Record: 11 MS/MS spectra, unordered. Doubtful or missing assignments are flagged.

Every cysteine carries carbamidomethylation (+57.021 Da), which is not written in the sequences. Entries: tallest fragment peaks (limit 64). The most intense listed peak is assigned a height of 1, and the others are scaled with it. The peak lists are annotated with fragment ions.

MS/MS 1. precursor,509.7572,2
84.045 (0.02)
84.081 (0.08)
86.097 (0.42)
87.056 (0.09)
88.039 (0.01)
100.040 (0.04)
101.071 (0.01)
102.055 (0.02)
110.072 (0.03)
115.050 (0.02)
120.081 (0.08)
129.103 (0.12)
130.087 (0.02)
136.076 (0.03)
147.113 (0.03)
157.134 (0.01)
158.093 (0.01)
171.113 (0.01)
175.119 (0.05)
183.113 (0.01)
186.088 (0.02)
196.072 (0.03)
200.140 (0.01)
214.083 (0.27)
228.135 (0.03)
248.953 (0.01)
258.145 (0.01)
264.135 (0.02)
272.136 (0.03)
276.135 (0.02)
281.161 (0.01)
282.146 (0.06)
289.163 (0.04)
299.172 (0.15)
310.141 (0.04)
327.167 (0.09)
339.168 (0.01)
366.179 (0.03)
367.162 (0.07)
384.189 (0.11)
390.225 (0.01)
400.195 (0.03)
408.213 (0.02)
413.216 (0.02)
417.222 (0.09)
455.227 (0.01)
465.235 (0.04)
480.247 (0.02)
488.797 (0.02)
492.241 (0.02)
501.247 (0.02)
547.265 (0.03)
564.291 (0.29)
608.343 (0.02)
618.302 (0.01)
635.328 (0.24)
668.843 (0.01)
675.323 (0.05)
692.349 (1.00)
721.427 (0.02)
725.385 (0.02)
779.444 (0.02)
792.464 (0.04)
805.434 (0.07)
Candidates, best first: no reliable match

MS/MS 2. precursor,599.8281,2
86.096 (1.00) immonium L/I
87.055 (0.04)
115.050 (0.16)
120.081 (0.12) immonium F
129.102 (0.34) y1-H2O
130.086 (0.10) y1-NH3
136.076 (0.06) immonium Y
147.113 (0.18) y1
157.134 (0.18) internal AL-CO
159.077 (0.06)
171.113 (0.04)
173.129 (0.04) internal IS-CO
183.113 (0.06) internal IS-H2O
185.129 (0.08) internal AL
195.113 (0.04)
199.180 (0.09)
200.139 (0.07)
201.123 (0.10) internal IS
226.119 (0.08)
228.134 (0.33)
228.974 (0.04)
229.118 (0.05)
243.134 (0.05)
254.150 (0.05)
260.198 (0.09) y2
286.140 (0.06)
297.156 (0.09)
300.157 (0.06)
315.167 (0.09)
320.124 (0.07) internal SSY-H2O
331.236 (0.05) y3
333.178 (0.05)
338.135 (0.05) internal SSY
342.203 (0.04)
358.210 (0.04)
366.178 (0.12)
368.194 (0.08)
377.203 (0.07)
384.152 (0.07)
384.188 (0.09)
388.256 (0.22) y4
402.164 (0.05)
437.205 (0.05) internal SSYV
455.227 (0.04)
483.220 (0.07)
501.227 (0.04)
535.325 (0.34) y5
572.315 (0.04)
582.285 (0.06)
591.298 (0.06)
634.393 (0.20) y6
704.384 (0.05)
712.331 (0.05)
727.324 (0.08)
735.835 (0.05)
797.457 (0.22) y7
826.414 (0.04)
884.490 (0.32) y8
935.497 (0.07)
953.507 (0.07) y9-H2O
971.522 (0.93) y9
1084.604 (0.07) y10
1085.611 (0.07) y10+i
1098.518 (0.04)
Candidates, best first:
1) (ac)-AISSYVFGALK with an M+1 precursor	very high, 99%
Mods: acetylation on the N-terminus
Chemical formula: C57H88N12O16
Calculated mass: 1196.6441 Da

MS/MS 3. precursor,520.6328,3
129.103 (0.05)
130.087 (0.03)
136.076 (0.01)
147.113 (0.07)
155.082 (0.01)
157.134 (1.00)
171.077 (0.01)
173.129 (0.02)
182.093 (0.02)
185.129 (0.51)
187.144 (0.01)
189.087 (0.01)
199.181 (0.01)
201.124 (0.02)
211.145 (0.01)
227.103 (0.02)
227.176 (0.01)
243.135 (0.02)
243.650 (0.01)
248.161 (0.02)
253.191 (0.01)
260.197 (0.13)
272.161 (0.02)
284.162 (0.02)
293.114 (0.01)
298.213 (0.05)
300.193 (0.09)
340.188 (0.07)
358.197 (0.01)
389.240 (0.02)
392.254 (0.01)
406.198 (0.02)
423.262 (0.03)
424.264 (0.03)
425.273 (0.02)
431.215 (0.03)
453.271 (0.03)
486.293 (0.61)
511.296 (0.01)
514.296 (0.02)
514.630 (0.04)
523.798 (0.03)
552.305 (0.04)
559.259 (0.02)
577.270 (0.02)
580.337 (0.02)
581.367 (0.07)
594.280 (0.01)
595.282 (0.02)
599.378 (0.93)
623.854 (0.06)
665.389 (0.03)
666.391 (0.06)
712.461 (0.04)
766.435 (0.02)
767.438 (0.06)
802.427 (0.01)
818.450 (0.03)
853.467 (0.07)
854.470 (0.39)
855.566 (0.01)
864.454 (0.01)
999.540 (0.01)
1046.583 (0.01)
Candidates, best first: no reliable match

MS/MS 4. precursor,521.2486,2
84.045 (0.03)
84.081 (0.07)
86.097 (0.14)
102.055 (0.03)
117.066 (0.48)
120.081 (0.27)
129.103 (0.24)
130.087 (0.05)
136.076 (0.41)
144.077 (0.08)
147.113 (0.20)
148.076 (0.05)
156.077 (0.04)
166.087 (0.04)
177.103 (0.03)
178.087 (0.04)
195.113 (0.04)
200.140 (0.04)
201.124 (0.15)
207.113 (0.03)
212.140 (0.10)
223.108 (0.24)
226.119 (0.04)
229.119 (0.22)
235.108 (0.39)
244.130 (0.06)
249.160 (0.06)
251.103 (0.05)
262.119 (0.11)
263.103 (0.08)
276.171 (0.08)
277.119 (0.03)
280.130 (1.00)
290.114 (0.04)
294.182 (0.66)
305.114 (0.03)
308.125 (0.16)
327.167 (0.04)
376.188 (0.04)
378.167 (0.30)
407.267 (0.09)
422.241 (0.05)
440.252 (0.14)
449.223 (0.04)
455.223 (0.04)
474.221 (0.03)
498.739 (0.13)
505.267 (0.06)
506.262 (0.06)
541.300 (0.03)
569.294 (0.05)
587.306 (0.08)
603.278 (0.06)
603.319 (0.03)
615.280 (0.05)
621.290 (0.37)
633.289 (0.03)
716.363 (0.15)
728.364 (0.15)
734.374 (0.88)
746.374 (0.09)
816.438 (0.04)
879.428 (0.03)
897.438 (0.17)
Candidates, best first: no confident match

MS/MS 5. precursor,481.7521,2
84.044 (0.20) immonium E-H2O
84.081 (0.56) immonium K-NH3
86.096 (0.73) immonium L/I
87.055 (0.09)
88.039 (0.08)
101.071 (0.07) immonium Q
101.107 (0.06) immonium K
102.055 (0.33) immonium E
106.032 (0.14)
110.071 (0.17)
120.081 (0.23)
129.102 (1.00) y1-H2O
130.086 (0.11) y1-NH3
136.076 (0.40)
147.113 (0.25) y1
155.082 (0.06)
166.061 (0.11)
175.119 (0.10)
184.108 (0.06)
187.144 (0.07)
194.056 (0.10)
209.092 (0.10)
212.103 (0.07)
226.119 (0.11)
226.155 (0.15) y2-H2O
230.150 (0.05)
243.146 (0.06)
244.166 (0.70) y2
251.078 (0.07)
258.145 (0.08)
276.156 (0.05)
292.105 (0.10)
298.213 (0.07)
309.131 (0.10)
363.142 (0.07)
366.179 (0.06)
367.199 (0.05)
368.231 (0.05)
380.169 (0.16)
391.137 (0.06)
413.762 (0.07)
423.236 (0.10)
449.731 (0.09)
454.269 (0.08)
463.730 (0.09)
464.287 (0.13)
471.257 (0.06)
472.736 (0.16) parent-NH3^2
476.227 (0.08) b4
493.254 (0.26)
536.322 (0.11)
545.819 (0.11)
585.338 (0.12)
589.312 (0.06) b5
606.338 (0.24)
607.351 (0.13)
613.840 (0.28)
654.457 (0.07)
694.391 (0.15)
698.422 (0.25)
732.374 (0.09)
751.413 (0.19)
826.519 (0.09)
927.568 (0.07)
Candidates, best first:
1) TVM(ox)QLEPK with an M+1 precursor	high, 85%
2) TVM(ox)Q(deam)LEPK	very low, 5%
Mods: oxidation on M3
Chemical formula: C41H72N10O14S
Calculated mass: 960.4950 Da

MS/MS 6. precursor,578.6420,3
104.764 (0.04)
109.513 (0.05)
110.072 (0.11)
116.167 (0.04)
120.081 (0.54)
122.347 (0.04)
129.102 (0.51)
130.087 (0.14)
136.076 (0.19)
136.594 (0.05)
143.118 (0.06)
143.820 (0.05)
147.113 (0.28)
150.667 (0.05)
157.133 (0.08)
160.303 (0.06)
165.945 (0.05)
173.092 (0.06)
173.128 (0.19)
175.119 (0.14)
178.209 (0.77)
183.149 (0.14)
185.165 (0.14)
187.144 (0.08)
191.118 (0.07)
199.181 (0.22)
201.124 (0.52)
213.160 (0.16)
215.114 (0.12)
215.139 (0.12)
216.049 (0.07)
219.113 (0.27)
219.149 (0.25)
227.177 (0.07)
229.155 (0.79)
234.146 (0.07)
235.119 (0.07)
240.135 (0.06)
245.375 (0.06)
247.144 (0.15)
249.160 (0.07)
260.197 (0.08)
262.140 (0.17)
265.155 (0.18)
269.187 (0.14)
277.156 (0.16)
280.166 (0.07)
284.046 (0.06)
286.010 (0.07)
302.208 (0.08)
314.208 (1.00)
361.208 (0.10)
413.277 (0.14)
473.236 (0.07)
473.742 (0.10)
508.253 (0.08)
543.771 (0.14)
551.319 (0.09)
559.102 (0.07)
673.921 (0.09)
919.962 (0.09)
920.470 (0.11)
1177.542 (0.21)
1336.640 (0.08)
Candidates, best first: none found

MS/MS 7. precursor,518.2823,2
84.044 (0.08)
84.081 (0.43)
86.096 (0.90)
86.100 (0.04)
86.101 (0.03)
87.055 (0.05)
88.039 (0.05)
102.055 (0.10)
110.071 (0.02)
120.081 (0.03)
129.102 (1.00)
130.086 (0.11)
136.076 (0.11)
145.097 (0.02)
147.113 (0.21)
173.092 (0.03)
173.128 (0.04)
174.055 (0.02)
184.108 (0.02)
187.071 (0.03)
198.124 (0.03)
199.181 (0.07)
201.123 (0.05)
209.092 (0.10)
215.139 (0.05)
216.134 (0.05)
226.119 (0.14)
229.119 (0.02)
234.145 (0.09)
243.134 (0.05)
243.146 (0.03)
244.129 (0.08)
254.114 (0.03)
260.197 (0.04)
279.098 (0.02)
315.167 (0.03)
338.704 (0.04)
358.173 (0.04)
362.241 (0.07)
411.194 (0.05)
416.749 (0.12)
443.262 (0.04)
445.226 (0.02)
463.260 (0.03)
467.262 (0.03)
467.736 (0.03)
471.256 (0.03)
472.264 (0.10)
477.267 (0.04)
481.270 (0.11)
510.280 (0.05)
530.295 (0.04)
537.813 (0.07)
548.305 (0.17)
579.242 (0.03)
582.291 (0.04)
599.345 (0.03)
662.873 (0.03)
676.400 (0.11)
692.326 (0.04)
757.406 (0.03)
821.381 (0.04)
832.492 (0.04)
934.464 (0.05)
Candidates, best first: unassigned

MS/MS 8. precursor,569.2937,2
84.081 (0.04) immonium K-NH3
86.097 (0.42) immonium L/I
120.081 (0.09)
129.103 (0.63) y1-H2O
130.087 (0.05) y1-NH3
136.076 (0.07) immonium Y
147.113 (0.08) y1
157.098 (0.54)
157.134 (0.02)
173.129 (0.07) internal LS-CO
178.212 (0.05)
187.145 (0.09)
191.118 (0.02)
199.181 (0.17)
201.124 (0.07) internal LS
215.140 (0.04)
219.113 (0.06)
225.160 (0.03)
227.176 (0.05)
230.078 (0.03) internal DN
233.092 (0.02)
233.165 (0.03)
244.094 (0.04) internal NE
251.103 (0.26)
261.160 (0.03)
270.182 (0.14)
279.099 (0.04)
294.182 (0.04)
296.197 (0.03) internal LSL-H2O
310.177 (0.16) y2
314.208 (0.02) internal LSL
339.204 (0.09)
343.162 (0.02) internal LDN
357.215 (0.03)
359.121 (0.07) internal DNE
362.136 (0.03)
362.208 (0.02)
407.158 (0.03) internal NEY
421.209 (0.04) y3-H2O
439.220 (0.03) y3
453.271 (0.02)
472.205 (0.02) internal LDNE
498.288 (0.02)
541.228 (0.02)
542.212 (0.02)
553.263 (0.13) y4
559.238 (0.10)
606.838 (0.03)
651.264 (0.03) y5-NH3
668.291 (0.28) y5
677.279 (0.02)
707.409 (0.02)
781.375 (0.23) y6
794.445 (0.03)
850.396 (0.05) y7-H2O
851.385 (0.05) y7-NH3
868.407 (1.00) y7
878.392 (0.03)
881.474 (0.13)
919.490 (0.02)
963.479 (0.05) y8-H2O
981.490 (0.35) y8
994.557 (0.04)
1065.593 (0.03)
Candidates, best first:
1) (ac)-LLSLDNEYK with an M+1 precursor	high, 90%
Mods: acetylation on the N-terminus
Chemical formula: C51H81N11O18
Calculated mass: 1135.5761 Da

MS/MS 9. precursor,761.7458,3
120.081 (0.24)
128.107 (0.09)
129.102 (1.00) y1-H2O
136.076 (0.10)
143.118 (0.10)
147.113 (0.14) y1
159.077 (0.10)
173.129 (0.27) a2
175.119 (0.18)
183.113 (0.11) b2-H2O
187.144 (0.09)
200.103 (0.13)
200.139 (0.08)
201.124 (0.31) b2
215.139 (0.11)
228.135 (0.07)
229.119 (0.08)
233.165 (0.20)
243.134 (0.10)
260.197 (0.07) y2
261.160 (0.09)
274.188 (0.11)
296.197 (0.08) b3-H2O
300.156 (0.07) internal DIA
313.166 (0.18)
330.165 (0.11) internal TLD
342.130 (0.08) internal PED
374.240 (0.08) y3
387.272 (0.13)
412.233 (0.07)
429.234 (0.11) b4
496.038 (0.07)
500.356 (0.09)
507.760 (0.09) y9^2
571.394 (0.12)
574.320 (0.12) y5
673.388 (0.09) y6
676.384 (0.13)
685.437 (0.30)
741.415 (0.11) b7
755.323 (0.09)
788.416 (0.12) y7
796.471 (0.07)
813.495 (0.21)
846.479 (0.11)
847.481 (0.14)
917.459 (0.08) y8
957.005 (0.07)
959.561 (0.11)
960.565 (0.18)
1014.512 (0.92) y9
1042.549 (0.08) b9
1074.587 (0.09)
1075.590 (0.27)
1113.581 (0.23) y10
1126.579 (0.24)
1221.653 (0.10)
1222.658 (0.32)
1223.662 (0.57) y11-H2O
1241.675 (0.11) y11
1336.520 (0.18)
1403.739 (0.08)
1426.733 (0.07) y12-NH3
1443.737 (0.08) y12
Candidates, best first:
1) VTLDIAQVW(ox)KVPEDVAENIK	very high, 99%
Mods: oxidation on W9
Chemical formula: C103H167N25O33
Calculated mass: 2282.2158 Da
Mass error: -0.1 ppm

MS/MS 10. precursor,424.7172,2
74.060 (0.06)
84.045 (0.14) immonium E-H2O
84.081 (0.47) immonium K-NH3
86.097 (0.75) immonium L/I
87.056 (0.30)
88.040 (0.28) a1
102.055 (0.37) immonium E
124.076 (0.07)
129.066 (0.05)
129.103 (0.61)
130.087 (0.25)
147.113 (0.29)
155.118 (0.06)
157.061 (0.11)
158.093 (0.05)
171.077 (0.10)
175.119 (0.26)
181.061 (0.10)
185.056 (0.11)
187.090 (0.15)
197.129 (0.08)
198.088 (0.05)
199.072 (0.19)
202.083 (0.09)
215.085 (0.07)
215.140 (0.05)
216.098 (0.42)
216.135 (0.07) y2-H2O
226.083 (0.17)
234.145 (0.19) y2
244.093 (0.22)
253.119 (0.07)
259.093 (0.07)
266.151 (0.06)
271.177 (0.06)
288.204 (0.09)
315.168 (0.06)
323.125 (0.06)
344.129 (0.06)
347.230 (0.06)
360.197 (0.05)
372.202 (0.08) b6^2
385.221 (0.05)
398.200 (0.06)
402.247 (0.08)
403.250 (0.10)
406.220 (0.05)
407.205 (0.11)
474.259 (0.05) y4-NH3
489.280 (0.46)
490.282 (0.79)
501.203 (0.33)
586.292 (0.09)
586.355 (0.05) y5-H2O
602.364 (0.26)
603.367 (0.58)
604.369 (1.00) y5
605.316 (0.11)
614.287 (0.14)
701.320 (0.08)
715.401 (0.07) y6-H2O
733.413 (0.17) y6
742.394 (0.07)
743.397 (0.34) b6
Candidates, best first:
1) N(deam)ELKEKS	low, 55%
2) NELKEKS with an M+1 precursor	very low, 30%

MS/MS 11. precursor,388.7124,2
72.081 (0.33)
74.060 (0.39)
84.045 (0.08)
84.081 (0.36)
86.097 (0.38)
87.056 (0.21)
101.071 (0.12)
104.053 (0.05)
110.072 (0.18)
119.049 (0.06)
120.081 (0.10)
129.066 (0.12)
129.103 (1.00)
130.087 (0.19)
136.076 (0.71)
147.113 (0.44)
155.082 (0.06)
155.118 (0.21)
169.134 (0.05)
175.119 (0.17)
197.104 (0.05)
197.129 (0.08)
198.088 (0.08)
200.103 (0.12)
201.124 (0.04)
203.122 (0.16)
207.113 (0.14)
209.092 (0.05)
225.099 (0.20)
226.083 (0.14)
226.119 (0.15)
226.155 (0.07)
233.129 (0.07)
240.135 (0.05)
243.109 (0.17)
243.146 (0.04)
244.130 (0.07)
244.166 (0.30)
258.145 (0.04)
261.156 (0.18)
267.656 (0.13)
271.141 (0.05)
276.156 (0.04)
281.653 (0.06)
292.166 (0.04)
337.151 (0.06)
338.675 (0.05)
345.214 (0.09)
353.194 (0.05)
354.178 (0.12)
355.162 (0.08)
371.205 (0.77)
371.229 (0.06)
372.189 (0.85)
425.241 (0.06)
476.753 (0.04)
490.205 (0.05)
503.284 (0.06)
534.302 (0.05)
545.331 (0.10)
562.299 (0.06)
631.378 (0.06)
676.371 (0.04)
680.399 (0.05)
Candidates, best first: unassigned

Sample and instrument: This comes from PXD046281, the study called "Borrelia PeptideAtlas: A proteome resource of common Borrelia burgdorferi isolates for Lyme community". The sample analysed here came from Borreliella burgdorferi. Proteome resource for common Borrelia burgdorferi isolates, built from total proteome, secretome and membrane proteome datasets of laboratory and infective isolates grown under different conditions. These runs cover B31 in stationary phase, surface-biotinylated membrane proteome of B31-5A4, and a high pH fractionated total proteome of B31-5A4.